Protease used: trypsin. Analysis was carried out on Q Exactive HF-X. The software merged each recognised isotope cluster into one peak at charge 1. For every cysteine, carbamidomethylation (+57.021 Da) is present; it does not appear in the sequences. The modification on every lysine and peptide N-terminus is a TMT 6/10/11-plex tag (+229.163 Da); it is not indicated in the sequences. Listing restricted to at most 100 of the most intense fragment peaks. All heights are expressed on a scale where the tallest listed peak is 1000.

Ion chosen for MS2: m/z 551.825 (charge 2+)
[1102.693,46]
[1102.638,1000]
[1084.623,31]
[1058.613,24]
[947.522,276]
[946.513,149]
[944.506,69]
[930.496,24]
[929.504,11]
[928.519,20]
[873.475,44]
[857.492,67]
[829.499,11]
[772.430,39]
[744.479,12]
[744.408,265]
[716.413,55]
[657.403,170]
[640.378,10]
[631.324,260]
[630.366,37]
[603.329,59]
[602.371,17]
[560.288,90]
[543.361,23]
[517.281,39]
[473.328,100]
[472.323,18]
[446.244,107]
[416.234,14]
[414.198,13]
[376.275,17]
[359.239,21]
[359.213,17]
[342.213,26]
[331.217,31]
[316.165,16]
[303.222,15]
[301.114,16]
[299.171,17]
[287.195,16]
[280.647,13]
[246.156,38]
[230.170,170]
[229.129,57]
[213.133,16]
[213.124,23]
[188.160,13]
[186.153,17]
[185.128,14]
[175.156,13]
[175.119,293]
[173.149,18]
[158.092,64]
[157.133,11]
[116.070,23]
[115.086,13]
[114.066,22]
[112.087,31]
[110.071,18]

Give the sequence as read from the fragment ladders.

The precursor sits at m/z 551.825 with charge 2+, so the neutral mass is 1101.635 Da.

From a start of water plus a proton (19.018), the y ions read from the C-terminal end:
y1 175.119: +156.101 = R
y2 246.156: +71.037 = A
y3 359.239: +113.083 = L/I
y4 472.323: +113.084 = L/I
y5 543.361: +71.038 = A
y6 657.403: +114.042 = N
y7 772.430: +115.027 = D
From the last y ion up to MH+: 330.21 = T with the terminal +229.16

Beginning at a proton (1.007), read the b ions from the N-terminus:
b1 331.217: +330.210 = T with the terminal +229.16
b2 446.244: +115.027 = D
b3 560.288: +114.044 = N
b4 631.324: +71.036 = A
b5 744.408: +113.084 = L/I
b6 857.492: +113.084 = L/I
From the last b ion to the whole peptide (MH+, less water): 227.14 = possibly A + R, or L/I + N, or Q + V (order not shown)

Peptide matched to the spectrum: TDNALIAR, computed mass 1101.635 Da. Note that the steps do not separate L from I.

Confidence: 99%
Annotation:
y1: 175.119
y2: 246.156
y3: 359.239
y4: 472.323
y5: 543.361
y6: 657.403
y7: 772.430
b1: 331.217
b2: 446.244
b3: 560.288
b4: 631.324
b5: 744.408
b6: 857.492
y1-17: 158.092
y2-17: 229.129
y3-17: 342.213
y6-17: 640.378
a1: 303.222
a4: 603.329
a5: 716.413
a6: 829.499
p: 1102.638
NAL internal: 299.171
DNA internal: 301.114
DNAL internal: 414.198
immonium R-17: 112.087
intact tag: 230.170